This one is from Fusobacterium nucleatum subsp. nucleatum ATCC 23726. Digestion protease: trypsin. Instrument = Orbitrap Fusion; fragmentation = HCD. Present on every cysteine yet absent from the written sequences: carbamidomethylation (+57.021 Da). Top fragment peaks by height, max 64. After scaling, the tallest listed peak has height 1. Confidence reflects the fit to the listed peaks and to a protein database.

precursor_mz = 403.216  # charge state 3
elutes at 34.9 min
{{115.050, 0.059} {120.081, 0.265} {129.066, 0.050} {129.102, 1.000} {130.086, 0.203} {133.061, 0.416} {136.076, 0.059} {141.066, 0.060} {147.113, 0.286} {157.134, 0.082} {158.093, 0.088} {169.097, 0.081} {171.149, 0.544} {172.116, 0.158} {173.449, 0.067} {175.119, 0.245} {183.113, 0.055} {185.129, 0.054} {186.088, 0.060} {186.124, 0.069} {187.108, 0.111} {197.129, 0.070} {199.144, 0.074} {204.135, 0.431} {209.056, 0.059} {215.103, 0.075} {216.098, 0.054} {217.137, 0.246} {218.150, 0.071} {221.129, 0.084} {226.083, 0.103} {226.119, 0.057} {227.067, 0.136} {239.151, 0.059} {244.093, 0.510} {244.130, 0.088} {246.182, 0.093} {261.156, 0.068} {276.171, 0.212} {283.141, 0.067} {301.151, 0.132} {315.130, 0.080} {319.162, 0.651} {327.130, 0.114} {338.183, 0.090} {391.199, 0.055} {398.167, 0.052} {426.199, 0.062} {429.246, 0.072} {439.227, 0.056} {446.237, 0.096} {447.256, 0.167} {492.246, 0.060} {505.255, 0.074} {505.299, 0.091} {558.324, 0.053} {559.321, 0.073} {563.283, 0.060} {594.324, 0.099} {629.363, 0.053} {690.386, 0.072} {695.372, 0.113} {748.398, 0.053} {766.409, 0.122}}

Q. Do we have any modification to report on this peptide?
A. Yes. The peptide carries the following: deamidation on N9.

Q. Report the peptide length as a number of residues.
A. 11 residues.

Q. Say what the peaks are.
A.
147.113  y(1)
204.135  y(2)
319.162  y(3)
447.256  y(4)
594.324  y(5)
695.372  y(6)
766.409  y(7)
505.255  y(9)²⁺
199.144  b(2)
129.102  y(1)-H2O
130.086  y(1)-NH3
186.124  y(2)-H2O
187.108  y(2)-NH3
301.151  y(3)-H2O
429.246  y(4)-H2O
748.398  y(7)-H2O
439.227  y(8)-NH3²⁺
171.149  a(2)
315.130  int(DQA)
391.199  int(FKN(+0.98))
492.246  int(TFKN(+0.98))
120.081  immonium F

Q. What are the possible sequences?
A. VVDQATFKN(+0.98)GK (0.99)

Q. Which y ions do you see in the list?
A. y1, y2, y3, y4, y5, y6, y7 and y9.

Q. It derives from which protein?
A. MORN repeat protein (HMPREF0397_1486, D5RE51), residues 228 to 238.

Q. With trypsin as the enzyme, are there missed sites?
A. 1, located after K8.